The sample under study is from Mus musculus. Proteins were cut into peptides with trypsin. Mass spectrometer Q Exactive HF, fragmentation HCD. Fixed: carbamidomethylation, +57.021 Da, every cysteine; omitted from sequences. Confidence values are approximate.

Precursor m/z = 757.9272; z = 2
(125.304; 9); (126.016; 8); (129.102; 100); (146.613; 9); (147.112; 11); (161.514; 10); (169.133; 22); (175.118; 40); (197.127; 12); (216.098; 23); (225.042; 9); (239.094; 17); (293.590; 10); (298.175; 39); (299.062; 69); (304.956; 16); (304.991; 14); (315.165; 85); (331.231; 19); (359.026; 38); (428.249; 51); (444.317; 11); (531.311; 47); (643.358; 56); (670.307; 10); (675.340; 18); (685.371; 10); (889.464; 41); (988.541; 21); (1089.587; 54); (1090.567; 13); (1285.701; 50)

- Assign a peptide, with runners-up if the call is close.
  KTPVTVTLKENER [99%]

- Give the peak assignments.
  175.118 y(1) | 298.175 int. TPV | 643.358 y(11)^2 | 675.340 y(5) | 685.371 y(12)-NH3^2 | 889.464 y(7) | 988.541 y(8) | 1089.587 y(9) | 1285.701 y(11)

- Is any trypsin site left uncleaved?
  Missed after K1 and K9; count 2.

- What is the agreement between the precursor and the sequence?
  Computed m/z 757.9305, giving -4.3 ppm error.

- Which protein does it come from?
  Hypoxia up-regulated protein 1 (Hyou1, Q9JKR6), residues 67 to 79.